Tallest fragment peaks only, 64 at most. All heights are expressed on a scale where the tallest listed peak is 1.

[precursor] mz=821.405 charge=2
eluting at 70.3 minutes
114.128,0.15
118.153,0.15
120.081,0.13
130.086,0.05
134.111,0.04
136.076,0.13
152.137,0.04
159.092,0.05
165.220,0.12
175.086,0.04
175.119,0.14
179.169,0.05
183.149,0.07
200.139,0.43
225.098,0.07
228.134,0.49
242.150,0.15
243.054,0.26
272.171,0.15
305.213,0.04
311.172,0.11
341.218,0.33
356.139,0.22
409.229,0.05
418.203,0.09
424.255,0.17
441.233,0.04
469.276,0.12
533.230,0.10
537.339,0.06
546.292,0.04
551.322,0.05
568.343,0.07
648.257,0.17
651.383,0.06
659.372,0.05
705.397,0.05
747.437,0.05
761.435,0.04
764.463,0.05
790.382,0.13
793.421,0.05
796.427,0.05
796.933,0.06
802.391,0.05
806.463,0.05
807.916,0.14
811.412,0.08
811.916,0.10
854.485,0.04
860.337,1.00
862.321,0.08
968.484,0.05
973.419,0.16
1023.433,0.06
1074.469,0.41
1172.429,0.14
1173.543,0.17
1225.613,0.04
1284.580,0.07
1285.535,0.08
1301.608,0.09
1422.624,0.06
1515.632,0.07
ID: NIIQVTIPDDDNER
Confidence: secure
Modifications: none | Elemental formula: C68H112N20O27 | Monoisotopic mass: 1640.8006 Da | Intensity explained: 50% | Bond coverage: 10 of 13 | From protein: General transcription factor II-I (GTF2I, P78347) | Residues: 845-858 | Organism: Homo sapiens | Neutral mass: 1640.795 Da | Residues whose order the peaks leave open: N1-I2, P8-D9, N12-E13
Assigned peaks:
114.128,0.15 [?]
118.153,0.15 [?]
120.081,0.13 [?]
130.086,0.05 [?]
134.111,0.04 [?]
136.076,0.13 [?]
152.137,0.04 [?]
159.092,0.05 [?]
165.220,0.12 [?]
175.086,0.04 [?]
175.119,0.14 [y(1)]
179.169,0.05 [?]
183.149,0.07 [?]
200.139,0.43 [a(2)]
225.098,0.07 [?]
228.134,0.49 [b(2)]
242.150,0.15 [internal-IQ]
243.054,0.26 [?]
272.171,0.15 [?]
305.213,0.04 [?]
311.172,0.11 [?]
341.218,0.33 [b(3)]
356.139,0.22 [?]
409.229,0.05 [?]
418.203,0.09 [y(3)]
424.255,0.17 [?]
441.233,0.04 [?]
469.276,0.12 [b(4)]
533.230,0.10 [y(4)]
537.339,0.06 [?]
546.292,0.04 [?]
551.322,0.05 [b(5)-NH3]
568.343,0.07 [b(5)]
648.257,0.17 [y(5)]
651.383,0.06 [b(6)-H2O]
659.372,0.05 [?]
705.397,0.05 [?]
747.437,0.05 [?]
761.435,0.04 [?]
764.463,0.05 [b(7)-H2O]
790.382,0.13 [?]
793.421,0.05 [?]
796.427,0.05 [?]
796.933,0.06 [?]
802.391,0.05 [?]
806.463,0.05 [?]
807.916,0.14 [?]
811.412,0.08 [?]
811.916,0.10 [?]
854.485,0.04 [?]
860.337,1.00 [y(7)]
862.321,0.08 [?]
968.484,0.05 [?]
973.419,0.16 [y(8)]
1023.433,0.06 [?]
1074.469,0.41 [y(9)]
1172.429,0.14 [?]
1173.543,0.17 [y(10)]
1225.613,0.04 [?]
1284.580,0.07 [?]
1285.535,0.08 [?]
1301.608,0.09 [?]
1422.624,0.06 [?]
1515.632,0.07 [?]

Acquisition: The analysed material came from Homo sapiens. Dissociation method: HCD.